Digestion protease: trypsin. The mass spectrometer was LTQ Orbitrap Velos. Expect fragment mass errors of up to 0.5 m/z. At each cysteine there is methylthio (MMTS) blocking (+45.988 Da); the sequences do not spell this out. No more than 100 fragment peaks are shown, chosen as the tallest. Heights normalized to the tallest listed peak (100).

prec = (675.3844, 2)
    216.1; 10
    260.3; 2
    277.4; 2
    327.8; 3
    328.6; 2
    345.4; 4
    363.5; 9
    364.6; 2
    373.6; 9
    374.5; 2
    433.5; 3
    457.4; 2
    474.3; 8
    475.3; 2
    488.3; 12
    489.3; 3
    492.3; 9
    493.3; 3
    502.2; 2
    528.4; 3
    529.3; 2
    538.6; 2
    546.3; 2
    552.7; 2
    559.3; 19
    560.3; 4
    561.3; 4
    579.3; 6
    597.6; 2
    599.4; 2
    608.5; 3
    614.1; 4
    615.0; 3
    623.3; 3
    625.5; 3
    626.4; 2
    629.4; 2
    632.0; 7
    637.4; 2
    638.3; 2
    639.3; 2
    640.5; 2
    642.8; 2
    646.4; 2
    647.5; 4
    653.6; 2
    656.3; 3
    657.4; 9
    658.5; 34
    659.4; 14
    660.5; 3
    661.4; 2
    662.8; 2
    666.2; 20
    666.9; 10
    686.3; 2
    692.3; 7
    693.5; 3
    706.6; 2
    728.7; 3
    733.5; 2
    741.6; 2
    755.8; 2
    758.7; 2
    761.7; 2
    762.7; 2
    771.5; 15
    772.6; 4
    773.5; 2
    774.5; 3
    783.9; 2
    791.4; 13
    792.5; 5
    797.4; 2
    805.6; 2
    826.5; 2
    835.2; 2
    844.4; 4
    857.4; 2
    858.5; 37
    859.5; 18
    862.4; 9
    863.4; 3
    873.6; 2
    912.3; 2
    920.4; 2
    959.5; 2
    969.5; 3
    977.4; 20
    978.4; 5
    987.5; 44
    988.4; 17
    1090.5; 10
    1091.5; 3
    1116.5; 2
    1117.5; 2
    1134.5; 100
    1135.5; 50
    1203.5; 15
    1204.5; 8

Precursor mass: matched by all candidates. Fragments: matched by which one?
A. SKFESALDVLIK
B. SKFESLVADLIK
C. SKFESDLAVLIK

Best fit: B
b and y ion matches: 15 for A, 20 for B and 17 for C.

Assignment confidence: very high, 99%
Fragment assignments:
216.1 b_2
474.3 b_4-H2O
488.3 y_4
489.3 y_4 iso1
492.3 b_4
493.3 b_4 iso1
559.3 y_5
560.3 y_5 iso1
579.3 b_5
632.0 y_11 2+
658.5 y_6
659.4 y_6 iso1
666.2 parent-H2O 2+
692.3 b_6
693.5 b_6 iso1
771.5 y_7
772.6 y_7 iso1
774.5 b_7-NH3
791.4 b_7
792.5 b_7 iso1
844.4 b_8-H2O
858.5 y_8
859.5 y_8 iso1
862.4 b_8
863.4 b_8 iso1
969.5 y_9-H2O
977.4 b_9
978.4 b_9 iso1
987.5 y_9
988.4 y_9 iso1
1090.5 b_10
1091.5 b_10 iso1
1134.5 y_10
1135.5 y_10 iso1
1203.5 b_11
1204.5 b_11 iso1